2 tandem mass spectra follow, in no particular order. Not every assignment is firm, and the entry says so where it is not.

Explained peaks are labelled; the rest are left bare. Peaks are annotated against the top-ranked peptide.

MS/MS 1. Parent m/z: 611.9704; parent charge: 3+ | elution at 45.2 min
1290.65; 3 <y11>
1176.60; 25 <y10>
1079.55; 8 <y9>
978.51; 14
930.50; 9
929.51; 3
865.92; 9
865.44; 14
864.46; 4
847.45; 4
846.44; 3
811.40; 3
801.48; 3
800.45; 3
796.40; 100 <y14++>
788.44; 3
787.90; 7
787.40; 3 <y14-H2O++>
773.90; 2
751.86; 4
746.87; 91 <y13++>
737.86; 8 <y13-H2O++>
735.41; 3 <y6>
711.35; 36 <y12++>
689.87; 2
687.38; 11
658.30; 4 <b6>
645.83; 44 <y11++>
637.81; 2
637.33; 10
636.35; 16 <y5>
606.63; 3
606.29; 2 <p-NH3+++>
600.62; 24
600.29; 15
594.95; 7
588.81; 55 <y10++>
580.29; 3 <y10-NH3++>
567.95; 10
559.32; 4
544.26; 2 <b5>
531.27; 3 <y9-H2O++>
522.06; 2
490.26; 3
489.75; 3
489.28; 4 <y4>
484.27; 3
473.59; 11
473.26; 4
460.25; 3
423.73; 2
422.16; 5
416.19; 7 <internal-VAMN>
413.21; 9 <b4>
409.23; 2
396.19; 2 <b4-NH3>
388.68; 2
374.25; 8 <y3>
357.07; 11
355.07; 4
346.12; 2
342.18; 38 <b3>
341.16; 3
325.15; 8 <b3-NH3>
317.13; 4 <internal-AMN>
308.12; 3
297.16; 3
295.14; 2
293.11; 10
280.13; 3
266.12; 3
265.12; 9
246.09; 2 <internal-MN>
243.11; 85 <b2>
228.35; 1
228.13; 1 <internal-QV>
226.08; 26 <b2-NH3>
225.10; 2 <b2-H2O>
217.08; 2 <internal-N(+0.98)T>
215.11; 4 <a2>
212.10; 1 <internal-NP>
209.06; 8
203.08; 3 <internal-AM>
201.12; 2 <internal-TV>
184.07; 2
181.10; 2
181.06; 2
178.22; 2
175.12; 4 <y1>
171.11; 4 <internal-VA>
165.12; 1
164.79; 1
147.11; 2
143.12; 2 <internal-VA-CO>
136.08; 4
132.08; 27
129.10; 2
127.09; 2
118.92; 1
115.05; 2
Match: NQVAMNPQN(+0.98)TVFDAKR
Assignment confidence: 60%
Lower-ranked matches: NQVAMNPQ(+0.98)NTVFDAKR (40%)
The doubt is over which residue is modified.
From protein: Heat shock 70 kDa protein 1-like (HSPA1L, P34931)

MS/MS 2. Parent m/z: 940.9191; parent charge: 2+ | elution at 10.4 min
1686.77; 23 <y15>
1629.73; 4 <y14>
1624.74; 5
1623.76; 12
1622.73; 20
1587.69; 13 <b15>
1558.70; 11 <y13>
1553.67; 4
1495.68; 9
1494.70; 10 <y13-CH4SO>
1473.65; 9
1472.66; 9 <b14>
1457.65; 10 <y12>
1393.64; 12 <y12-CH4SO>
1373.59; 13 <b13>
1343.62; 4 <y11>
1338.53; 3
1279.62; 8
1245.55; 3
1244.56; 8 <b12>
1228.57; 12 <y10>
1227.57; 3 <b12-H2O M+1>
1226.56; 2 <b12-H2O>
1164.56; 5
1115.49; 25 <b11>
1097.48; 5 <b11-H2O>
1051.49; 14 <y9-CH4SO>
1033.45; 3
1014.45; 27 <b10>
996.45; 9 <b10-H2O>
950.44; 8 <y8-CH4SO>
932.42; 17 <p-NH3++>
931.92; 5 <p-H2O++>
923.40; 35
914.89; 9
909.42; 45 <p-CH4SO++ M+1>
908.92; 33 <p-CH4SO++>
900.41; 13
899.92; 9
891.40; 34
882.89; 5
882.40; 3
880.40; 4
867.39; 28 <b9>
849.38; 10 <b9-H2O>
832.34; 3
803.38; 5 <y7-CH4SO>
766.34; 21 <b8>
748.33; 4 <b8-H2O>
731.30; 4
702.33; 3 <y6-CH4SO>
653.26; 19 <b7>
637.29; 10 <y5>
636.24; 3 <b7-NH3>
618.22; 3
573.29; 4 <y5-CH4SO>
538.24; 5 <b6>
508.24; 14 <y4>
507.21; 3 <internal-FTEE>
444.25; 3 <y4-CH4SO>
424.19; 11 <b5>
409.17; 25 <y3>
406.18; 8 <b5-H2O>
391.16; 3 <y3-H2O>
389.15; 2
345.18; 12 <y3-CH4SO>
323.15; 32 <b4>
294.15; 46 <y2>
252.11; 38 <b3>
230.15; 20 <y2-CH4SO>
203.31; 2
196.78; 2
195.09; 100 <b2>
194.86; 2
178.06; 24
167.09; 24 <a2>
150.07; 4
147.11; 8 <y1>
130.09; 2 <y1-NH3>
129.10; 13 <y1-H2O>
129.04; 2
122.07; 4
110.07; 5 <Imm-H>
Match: GHGATNDLTFTEEVDM(+15.99)K
Assignment confidence: 99%
Calculated monoisotopic mass: 1879.8258 Da
From protein: Inter-alpha-trypsin inhibitor heavy chain H3 (ITIH3, Q06033)
Residues whose order the peaks leave open: G1-H2

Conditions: The sample was sourced from Homo sapiens. The sample was digested using trypsin. MS/MS fragmentation: HCD.